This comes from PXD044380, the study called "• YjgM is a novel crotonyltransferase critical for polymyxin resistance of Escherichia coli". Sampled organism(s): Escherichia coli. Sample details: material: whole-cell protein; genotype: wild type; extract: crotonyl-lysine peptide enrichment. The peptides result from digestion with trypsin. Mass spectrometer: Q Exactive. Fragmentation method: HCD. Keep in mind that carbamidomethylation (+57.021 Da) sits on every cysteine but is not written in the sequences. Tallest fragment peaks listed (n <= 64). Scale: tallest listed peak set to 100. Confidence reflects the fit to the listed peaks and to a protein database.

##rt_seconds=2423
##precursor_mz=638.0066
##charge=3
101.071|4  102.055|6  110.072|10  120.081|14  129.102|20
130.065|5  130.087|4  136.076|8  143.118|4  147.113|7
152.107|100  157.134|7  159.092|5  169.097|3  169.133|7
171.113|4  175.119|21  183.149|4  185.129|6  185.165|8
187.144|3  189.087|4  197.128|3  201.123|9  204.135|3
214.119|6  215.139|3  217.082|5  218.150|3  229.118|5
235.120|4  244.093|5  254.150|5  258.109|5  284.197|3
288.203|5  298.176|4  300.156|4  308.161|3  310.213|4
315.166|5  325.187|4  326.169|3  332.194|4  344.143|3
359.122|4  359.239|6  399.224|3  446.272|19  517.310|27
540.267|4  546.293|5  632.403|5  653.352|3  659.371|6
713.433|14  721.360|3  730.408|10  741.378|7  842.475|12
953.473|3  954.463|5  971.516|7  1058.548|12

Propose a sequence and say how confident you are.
{"VNEDLGLLSEEK(+68.03)ASAIR": 0.99}

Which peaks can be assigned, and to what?
175.119 = y1 | 288.203 = y2 | 359.239 = y3 | 446.272 = y4 | 517.310 = y5 | 713.433 = y6 | 842.475 = y7 | 971.516 = y8 | 1058.548 = y9 | 214.119 = b2 | 741.378 = b7 | 315.166 = a3 | 284.197 = int LGL | 359.122 = int NED | 399.224 = int DLGL | 102.055 = immonium E

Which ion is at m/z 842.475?
m/z 842.475 = y7; the last 7 residues (EKASAIR), charge 1+.

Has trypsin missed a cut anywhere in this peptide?
None.

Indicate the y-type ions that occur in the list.
y1, y2, y3, y4, y5, y6, y7, y8 and y9.